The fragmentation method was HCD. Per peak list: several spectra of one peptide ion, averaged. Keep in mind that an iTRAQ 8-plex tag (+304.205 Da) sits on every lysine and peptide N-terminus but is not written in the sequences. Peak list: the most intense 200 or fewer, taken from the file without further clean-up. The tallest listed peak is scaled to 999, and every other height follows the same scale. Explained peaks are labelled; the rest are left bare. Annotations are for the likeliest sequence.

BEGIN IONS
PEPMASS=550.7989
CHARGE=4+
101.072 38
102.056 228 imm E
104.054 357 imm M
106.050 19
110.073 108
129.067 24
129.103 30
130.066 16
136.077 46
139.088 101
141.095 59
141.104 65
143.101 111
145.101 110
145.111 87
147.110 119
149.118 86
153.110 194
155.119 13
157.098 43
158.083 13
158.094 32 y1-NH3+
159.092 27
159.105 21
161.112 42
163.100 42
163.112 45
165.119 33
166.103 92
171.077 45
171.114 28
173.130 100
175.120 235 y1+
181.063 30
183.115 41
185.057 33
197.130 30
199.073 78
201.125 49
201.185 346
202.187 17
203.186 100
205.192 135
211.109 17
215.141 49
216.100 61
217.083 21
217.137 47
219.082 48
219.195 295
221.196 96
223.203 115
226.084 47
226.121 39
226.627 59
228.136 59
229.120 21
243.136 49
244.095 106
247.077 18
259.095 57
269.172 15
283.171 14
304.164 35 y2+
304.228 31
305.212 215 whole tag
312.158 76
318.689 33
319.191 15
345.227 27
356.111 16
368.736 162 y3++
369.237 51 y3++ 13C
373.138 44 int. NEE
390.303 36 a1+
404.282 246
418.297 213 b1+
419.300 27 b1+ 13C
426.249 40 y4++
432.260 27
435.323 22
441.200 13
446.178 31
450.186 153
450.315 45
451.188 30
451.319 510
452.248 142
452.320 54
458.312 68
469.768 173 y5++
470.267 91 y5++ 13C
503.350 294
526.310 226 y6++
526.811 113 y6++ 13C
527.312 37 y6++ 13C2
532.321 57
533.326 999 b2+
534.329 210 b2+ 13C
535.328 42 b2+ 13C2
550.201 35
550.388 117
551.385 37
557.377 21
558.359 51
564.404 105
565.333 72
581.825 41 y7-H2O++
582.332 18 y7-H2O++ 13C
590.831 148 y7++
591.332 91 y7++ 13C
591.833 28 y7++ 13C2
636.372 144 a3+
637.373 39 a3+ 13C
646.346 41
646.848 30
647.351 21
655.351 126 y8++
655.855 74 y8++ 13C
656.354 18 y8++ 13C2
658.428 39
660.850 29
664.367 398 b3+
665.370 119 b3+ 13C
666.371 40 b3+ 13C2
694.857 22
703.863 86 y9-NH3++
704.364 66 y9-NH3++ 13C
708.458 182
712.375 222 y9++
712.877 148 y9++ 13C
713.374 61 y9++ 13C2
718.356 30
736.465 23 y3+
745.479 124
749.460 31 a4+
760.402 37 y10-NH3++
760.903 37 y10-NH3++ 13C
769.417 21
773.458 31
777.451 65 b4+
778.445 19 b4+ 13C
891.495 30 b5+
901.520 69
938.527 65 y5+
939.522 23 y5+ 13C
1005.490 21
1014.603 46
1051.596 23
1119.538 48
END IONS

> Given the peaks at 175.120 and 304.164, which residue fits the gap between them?
The gap is 129.044, which matches glutamate (E), residue mass 129.043.

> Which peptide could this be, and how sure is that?
LDMLNEELSDKER
Probability: 0.99